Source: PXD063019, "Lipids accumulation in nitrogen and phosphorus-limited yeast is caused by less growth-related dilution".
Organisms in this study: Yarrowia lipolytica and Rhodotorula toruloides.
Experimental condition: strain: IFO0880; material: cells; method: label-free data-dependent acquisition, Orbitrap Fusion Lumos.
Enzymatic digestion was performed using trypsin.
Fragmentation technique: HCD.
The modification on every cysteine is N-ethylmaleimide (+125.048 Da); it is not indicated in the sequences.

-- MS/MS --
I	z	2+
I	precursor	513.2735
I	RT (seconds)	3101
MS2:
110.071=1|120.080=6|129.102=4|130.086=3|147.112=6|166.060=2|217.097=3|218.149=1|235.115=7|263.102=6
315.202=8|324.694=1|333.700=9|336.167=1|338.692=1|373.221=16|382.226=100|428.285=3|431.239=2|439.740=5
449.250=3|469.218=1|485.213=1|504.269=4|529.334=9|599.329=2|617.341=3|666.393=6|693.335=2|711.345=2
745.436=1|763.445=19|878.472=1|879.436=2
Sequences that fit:
1. FDPHTLPAK (confidence 99%)
Mods: none; Formula: C48H72N12O13; Monoisotopic mass: 1024.5342 Da; Share of listed intensity explained: 92%; Backbone bonds with an ion: 8 of 8; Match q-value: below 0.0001; Protein: BY PROTMAP: gi|472587548|gb|EMS25044.1| protein of GFA family [Rhodosporidium toruloides NP11] gi|647398596|emb|CDR42637.1| RHTO0S07e02432g1_1 [Rhodosporidium toruloides] (FGENESH: predicted gene_7.46, A0A0K3CH05); Neutral mass: 1024.532 Da; Specificity: one end was not made by the enzyme
What each peak is:
* 147.112 = y_1
* 218.149 = y_2
* 315.202 = y_3
* 428.285 = y_4
* 529.334 = y_5
* 666.393 = y_6
* 333.700 = y_6^2
* 763.445 = y_7
* 382.226 = y_7^2
* 878.472 = y_8
* 439.740 = y_8^2
* 263.102 = b_2
* 711.345 = b_6
* 879.436 = b_8
* 129.102 = y_1-H2O
* 130.086 = y_1-NH3
* 324.694 = y_6-H2O^2
* 745.436 = y_7-H2O
* 373.221 = y_7-H2O^2
* 693.335 = b_6-H2O
* 504.269 = precursor-H2O^2
* 336.167 = int(PHT)
* 449.250 = int(PHTL)
* 617.341 = int(PHTLPA)
* 110.071 = immonium H
* 120.080 = immonium F